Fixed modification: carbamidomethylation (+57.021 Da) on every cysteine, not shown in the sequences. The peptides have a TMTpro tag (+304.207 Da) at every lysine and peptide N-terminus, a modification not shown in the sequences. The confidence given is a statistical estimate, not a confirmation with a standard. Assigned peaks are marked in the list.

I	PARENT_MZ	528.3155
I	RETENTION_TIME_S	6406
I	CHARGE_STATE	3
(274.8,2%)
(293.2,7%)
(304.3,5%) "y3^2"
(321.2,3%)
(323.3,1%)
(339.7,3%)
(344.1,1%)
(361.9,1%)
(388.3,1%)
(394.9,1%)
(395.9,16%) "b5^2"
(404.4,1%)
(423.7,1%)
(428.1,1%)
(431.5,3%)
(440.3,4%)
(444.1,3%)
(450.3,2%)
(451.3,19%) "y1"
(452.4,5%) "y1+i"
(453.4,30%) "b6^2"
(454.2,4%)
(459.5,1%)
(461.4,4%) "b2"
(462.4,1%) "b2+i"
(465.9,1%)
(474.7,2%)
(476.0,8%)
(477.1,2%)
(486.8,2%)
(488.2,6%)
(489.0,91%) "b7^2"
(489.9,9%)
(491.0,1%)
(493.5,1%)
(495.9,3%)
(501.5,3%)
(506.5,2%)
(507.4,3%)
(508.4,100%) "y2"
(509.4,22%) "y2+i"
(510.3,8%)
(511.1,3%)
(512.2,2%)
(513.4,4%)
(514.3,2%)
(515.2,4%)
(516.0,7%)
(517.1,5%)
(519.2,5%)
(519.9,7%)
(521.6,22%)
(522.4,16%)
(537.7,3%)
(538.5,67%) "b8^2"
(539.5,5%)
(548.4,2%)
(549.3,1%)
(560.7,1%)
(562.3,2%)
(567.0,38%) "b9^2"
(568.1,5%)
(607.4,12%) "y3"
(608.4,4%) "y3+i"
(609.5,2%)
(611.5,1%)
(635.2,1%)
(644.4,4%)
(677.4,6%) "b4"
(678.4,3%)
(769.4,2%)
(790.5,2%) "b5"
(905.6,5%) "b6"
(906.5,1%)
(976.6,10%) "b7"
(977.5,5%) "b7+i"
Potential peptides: {"GVTDLDAVGK": "99%"}
PTMs: only the fixed ones
Calculated mass: 1581.9223 Da
Error: +1.5 ppm
Cleavages seen: 7 of 9
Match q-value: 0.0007
Source protein: Carboxyl-terminal PDZ ligand of neuronal nitric oxide synthase protein (NOS1AP, O75052)
Position in protein: 236-245
Protein's organism: Homo sapiens

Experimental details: The sample was obtained from Homo sapiens. Experimental condition: strain: HEK293A; material: cells; extract: streptavidin pulldown of biotinylated proteins; multiplexed conditions: Galphaq(Q209L)-TurboID, Galphaq(wild type)-TurboID, TurboID-CaaX control. Protein digestion was performed with trypsin. Which instrument and fragmentation? Orbitrap Fusion and CID. Fragments were measured at unit resolution, so match them within 0.5 m/z.